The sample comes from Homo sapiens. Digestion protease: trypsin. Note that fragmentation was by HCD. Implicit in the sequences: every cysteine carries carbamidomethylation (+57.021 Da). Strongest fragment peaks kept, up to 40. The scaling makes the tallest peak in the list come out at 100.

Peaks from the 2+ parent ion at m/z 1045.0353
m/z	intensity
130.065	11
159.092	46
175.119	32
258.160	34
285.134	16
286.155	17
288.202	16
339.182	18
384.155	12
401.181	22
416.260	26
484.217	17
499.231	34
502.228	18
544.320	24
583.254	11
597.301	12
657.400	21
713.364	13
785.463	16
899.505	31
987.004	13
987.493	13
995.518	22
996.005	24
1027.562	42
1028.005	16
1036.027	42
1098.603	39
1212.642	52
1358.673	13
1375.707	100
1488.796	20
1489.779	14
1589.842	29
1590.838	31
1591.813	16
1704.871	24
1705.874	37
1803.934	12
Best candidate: [+42.0106]-GWVDTIYNAQNQLQQLR
Posterior probability: 0.90
Alternatives: n/a
Mass error: +8.2 ppm | Intensity explained: 79% | From protein: Pleckstrin homology domain-containing family G member 5 (PLEKHG5, O94827) | Residues: 674-690 | Observed mass: 2088.056 Da
Fragment matches:
| m/z | ion |
|---|---|
| 159.092 | W immonium |
| 175.119 | y1 |
| 258.160 | int WV-CO |
| 286.155 | int WV |
| 288.202 | y2 |
| 401.181 | int WVD |
| 416.260 | y3 |
| 502.228 | int WVDT |
| 544.320 | y4 |
| 583.254 | b5-H2O |
| 657.400 | y5 |
| 785.463 | y6 |
| 899.505 | y7 |
| 987.004 | y16-NH3^2 |
| 995.518 | y16^2 |
| 1027.562 | y8 |
| 1036.027 | p-H2O^2 |
| 1098.603 | y9 |
| 1212.642 | y10 |
| 1358.673 | y11-NH3 |
| 1375.707 | y11 |
| 1488.796 | y12 |
| 1589.842 | y13 |
| 1590.838 | y13 iso1 |
| 1704.871 | y14 |
| 1705.874 | y14 iso1 |
| 1803.934 | y15 |